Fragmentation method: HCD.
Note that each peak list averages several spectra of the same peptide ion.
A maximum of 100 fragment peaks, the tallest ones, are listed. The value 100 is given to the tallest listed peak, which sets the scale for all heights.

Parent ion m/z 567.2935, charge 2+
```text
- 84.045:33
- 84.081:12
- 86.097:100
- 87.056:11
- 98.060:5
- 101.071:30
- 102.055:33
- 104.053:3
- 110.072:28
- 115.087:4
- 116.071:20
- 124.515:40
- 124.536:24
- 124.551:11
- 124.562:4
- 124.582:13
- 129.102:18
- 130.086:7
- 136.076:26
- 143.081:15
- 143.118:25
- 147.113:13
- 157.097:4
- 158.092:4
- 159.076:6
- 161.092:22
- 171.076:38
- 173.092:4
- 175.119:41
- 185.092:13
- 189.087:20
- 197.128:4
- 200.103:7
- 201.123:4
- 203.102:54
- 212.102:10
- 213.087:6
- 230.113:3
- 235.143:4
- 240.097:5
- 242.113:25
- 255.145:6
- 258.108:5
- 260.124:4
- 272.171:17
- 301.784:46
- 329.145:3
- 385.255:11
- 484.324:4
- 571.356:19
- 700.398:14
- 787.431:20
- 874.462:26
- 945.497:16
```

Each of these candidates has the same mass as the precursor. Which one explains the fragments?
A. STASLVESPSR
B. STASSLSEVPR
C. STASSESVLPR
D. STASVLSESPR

C fits best.

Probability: 99%
Annotated peaks:
84.05  E-H2O immonium
86.10  L/I immonium
102.06  E immonium
158.09  y1-NH3
159.08  internal-AS
161.09  a2
171.08  b2-H2O
173.09  internal-TA
175.12  y1
189.09  b2
242.11  b3-H2O
255.15  y2-NH3
260.12  b3
272.17  y2
329.15  b4-H2O
385.26  y3
484.32  y4
571.36  y5
700.40  y6
787.43  y7
874.46  y8
945.50  y9